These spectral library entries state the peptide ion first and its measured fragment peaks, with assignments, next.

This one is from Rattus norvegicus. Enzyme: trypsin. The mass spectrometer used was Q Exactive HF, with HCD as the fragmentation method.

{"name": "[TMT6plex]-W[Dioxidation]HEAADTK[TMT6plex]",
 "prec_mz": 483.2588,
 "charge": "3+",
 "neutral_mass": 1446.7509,
 "productMz": [102.055,110.072,112.086,136.075,156.076,158.092,159.076,173.149,175.119,175.155,218.334,218.359,230.115,230.170,232.139,239.115,248.182,249.098,267.109,270.150,284.148,293.153,301.242,320.137,334.671,338.146,339.234,343.675,348.669,357.675,367.230,376.275,384.187,393.192,430.232,439.180,440.242,442.246,447.237,448.241,451.266,451.759,452.753,458.279,474.745,475.278,475.761,477.324,500.767,510.273,524.207,530.308,541.782,567.288,585.299,592.352,610.338,644.401,645.371,663.388,734.426,759.408,810.392,863.464],
 "intensity": [22,48,5,4,6,3,4,4,18,4,5,7,10,38,4,15,9,8,26,16,7,47,4,13,7,7,5,5,21,12,29,27,12,8,10,5,5,4,6,100,8,60,5,6,4,7,6,48,10,4,4,5,4,9,15,34,5,6,5,38,31,5,5,9],
 "label": ["imm(E)","imm(H)","","","","","","","","","","","","whole tag","","HE-CO internal","","HE-H2O internal","HE internal","","b2-H2O++","b2++","","HEA-H2O internal","","HEA internal","","","b3-H2O++","b3++","","y1+","b4-H2O++","b4++","","","","","","b1+","","","","","","","","y2+","y7++","","","","","b2-H2O+","b2+","y3+","","","","y4+","y5+","","","y6+"]}
Est. probability: 0.90